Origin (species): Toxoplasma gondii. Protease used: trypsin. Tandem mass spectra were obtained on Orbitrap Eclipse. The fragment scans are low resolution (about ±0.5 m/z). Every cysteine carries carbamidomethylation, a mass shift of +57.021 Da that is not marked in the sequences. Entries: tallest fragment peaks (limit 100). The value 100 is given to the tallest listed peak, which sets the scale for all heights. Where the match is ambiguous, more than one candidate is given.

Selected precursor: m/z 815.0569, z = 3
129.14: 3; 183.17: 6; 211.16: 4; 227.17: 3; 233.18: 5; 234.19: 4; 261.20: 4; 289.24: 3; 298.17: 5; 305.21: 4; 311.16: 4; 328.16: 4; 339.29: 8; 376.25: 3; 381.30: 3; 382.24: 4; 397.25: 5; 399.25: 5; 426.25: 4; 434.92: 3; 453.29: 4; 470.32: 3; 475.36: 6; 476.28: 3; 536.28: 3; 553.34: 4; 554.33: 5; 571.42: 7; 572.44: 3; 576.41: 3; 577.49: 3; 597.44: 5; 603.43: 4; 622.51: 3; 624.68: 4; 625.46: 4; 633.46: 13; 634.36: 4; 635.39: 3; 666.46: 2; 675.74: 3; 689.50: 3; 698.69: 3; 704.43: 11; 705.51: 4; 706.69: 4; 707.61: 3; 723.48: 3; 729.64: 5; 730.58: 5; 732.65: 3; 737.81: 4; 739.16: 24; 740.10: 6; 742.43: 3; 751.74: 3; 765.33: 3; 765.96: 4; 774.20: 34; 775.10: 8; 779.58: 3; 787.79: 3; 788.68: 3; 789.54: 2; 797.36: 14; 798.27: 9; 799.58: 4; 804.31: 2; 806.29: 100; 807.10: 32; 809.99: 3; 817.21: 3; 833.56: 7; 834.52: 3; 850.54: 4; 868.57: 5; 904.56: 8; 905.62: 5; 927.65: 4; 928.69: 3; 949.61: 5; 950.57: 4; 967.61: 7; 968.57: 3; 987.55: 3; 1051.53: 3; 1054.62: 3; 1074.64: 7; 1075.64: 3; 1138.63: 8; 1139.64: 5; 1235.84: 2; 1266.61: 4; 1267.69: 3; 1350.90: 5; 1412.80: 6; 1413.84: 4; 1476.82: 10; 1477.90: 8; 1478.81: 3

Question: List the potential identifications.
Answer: QAQAATPEAVPLQSM[+15.9949]AEAGGTENR
Match probability: 0.99

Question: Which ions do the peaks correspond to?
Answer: b(16) 2+ 806.29, y(14) 2+ 739.16, b(8) or b(16)-H2O 2+ 797.36, y(6) 633.46, y(7) 704.43, y(14) 1476.82, y(9) 904.56, y(11) 1138.63, y(14) isotope 1477.90, b(6) 571.42, b(10) 967.61, y(8) 833.56, b(2)-NH3 183.17, y(9) isotope 905.62, b(9) 868.57, b(4) 399.25, b(10)-H2O 949.61, y(11) isotope 1139.64, y(6) isotope 634.36, y(7) isotope 705.51, b(9)-H2O 850.54, y(12) 1266.61, b(10) isotope 968.57, y(8) isotope 834.52, b(5) 470.32, y(15) 2+ 788.68, b(6) isotope 572.44, y(10) 1051.53, y(5) 576.41, y(19) 2+ 987.55, b(4)-H2O 381.30, y(12) isotope 1267.69

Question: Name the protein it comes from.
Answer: Transmembrane protein (TGME49_301130, A0A125YPB0), residues 72 to 95.

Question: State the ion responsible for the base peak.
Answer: m/z 806.29 is assigned as b(16) 2+, that is, the first 16 residues (QAQAATPEAVPLQSMA), charge 2+.

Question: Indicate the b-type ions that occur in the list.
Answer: b4, b5, b6, b9, b10 and b16.